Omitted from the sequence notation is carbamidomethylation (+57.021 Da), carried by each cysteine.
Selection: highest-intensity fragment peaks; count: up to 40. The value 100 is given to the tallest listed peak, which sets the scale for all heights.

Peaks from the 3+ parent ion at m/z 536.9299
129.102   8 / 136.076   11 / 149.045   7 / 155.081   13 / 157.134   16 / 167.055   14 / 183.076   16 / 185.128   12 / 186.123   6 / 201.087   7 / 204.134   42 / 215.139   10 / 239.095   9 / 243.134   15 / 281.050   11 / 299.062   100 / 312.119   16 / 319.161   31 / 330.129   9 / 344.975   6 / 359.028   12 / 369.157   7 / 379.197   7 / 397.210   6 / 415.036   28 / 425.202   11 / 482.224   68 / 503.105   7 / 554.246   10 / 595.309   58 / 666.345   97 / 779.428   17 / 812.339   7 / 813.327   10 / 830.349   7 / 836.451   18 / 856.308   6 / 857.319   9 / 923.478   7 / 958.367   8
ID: EAELENSGLALYDGK
Match confidence: near certain, 99%
Next best: none found
Molecular formula: C69H109N17O27 | Calculated mass: 1607.7679 Da | Explained intensity: 67% | Bonds covered: 10 of 14 | Protein match: Zinc finger CCHC domain-containing protein 8 (ZCCHC8, Q6NZY4) | Observed mass: 1607.768 Da
Peaks accounted for: 129.102 = y1-H2O+; 136.076 = imm. Y; 157.134 = int(LA-CO); 183.076 = b2-H2O+; 185.128 = int(LA); 186.123 = y2-H2O+; 201.087 = b2+; 204.134 = y2+; 215.139 = int(EL-CO); 243.134 = int(EL); 312.119 = b3-H2O+; 319.161 = y3+; 330.129 = b3+; 425.202 = b4-H2O+; 482.224 = y4+; 554.246 = b5-H2O+; 595.309 = y5+; 666.345 = y6+; 779.428 = y7+; 812.339 = b8-H2O+; 813.327 = b8-NH3+; 830.349 = b8+; 836.451 = y8+; 923.478 = y9+

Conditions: Species: Homo sapiens. Proteins were cut into peptides with trypsin. These are HCD spectra.